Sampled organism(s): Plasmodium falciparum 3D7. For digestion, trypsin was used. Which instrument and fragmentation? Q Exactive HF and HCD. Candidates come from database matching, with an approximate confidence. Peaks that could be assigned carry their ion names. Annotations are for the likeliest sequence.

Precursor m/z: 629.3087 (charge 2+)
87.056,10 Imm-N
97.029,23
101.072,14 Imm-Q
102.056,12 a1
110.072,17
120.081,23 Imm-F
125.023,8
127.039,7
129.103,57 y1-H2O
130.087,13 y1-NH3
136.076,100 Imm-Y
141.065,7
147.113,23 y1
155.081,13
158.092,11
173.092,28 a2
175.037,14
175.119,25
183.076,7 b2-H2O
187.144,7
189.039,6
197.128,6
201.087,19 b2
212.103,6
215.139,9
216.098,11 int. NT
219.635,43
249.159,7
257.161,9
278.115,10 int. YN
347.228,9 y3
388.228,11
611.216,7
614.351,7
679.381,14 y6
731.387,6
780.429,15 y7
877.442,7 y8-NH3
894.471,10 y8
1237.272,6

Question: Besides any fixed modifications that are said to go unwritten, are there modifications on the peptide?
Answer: No.

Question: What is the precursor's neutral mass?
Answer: Taking the proton mass 1.00728 off the m/z and then multiplying by 2 gives 1256.603 Da.

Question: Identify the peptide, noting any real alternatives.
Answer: EAYNTGFQSIK
Chance of being right: 99%